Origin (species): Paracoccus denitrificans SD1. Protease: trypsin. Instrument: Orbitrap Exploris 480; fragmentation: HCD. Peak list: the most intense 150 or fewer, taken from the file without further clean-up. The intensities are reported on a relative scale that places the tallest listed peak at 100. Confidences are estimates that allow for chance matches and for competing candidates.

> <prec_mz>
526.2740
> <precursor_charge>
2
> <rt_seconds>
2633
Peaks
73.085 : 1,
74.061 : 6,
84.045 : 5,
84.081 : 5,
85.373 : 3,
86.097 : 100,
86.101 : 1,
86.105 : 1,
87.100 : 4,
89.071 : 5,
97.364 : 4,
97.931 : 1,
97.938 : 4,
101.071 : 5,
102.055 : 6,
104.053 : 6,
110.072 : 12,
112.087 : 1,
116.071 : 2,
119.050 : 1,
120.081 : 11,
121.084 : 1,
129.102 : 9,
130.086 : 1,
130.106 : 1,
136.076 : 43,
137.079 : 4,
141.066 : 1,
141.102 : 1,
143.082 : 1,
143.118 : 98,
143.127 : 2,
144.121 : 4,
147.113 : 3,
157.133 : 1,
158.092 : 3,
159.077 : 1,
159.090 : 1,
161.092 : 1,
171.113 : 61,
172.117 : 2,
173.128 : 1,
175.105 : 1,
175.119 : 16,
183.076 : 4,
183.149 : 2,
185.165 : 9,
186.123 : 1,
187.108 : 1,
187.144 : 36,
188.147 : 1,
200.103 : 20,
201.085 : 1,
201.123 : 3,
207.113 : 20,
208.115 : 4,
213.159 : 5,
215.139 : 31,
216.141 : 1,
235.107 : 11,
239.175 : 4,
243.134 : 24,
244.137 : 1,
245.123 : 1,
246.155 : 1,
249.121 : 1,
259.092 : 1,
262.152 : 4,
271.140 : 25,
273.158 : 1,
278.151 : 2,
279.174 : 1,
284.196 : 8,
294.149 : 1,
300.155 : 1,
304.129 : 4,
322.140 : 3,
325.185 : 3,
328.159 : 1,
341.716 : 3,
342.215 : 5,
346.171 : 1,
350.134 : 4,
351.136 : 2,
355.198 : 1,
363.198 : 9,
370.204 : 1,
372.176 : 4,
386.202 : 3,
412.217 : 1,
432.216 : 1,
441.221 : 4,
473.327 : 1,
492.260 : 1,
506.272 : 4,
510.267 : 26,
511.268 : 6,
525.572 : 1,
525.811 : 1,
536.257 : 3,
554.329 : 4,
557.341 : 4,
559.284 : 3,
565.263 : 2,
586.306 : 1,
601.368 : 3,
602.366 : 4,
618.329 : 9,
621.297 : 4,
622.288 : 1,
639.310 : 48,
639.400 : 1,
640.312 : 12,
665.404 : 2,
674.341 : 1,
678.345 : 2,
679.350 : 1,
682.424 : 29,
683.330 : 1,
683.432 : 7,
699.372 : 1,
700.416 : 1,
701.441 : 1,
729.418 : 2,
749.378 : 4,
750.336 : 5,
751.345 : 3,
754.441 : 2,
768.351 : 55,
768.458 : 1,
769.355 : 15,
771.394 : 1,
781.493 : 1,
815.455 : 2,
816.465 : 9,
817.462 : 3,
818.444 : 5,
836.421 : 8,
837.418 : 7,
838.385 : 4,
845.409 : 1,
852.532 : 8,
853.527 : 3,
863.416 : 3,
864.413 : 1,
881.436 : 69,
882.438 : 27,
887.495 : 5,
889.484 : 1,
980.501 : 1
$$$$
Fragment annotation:
m/z 74.06: imm(T)
m/z 84.05: imm(E-H2O)
m/z 86.10: imm(L/I)
m/z 87.10: imm(L/I) isotope
m/z 102.06: imm(E)
m/z 112.09: imm(R-NH3)
m/z 120.08: imm(F)
m/z 121.08: imm(F) isotope
m/z 143.12: a2
m/z 144.12: a2 isotope
m/z 158.09: y1-NH3
m/z 171.11: b2
m/z 172.12: b2 isotope
m/z 175.12: y1
m/z 185.17: VL-CO internal
m/z 213.16: VL internal
m/z 215.14: LE-CO internal
m/z 216.14: LE-CO internal isotope
m/z 243.13: LE internal
m/z 244.14: LE internal isotope
m/z 245.12: y2-NH3
m/z 249.12: FT internal
m/z 259.09: EE internal
m/z 262.15: y2
m/z 284.20: b3
m/z 346.17: y3-NH3
m/z 363.20: y3
m/z 372.18: LEE internal
m/z 432.22: y7-H2O++
m/z 441.22: y7++
m/z 492.26: y4-H2O
m/z 510.27: y4
m/z 511.27: y4 isotope
m/z 621.30: y5-H2O
m/z 622.29: y5-NH3
m/z 639.31: y5
m/z 640.31: y5 isotope
m/z 750.34: y6-H2O
m/z 751.35: y6-H2O isotope
m/z 768.35: y6
m/z 769.36: y6 isotope
m/z 881.44: y7
m/z 882.44: y7 isotope
m/z 980.50: y8
Call: AVLEEFTSR
Confidence: high
Lower-ranked matches: none found
Modified residues: none
Monoisotopic mass: 1050.5346 Da
Intensity explained: 61%
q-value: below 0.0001
Protein's organism: Paracoccus denitrificans